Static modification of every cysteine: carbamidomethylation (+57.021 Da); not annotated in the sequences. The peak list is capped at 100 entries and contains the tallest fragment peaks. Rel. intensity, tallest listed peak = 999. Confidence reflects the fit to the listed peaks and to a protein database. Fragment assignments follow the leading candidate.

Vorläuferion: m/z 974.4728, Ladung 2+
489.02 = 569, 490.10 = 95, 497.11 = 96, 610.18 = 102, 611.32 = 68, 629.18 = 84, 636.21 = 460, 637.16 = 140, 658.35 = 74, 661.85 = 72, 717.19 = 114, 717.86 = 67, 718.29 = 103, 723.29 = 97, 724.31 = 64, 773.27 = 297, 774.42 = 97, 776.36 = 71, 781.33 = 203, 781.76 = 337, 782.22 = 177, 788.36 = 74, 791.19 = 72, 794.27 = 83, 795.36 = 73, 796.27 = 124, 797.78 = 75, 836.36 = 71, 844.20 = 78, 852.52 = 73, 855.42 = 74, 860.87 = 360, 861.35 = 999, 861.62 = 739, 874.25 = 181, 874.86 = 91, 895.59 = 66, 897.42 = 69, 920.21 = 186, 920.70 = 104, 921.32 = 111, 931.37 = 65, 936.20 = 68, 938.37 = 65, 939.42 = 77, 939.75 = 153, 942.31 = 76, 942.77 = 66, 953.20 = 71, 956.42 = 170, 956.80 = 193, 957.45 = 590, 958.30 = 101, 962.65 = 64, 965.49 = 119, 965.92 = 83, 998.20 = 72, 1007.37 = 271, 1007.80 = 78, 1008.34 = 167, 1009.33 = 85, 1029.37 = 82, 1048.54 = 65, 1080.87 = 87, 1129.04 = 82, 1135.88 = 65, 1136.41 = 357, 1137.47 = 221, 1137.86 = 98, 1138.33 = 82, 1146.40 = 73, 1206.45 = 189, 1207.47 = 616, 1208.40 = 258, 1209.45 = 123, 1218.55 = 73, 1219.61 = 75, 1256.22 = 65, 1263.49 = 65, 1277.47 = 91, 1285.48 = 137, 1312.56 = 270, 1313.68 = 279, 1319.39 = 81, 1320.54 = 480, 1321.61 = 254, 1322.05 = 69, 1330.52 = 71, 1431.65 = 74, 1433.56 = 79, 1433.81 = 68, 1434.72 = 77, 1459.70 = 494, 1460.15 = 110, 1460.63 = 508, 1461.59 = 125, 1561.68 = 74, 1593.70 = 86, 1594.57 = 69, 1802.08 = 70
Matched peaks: [(489.02, "y4"), (490.10, "y4 iso1"), (497.11, "b6-H2O"), (610.18, "b7-H2O"), (636.21, "y5"), (637.16, "y5 iso1"), (717.19, "y12^2+"), (723.29, "b8-H2O"), (773.27, "y6"), (774.42, "y6 iso1"), (781.76, "y14^2+"), (794.27, "b9-H2O"), (874.25, "y16^2+"), (920.21, "y7"), (965.49, "parent-H2O^2+"), (1007.37, "y8"), (1136.41, "y9"), (1137.47, "y9 iso1"), (1207.47, "y10"), (1208.40, "y10 iso1"), (1312.56, "b13"), (1313.68, "b13 iso1"), (1320.54, "y11"), (1321.61, "y11 iso1"), (1431.65, "a14"), (1433.56, "y12"), (1459.70, "b14"), (1561.68, "y14")]
Proposed peptide: SLADGAILAESFHFPCGR 50% or SLADGALLAESFHFPCGR 50%
Precursor neutral mass: 1946.931 Da

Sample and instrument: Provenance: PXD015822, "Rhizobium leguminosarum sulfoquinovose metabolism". The biological material was derived from Rhizobium cf. leguminosarum. The study examines how Rhizobium leguminosarum metabolises sulfoquinovose by comparing whole-cell proteomes of cultures grown with and without sulfoquinovose. Five biological replicates per growth condition were analysed by label-free quantification. Whole-cell lysates in SDS buffer, acetone precipitation, urea/thiourea resuspension, TCEP reduction, chloroacetamide alkylation, overnight trypsin digestion, C18 StageTip cleanup; label-free DDA on LTQ Orbitrap Elite. The sample: material: whole cell lysate; treatment: sulfoquinovose. The protein sample was treated with trypsin for digestion. The peptide ions were fragmented by CID; the mass spectrometer was LTQ Orbitrap Elite. Fragment tolerance: 0.5 m/z.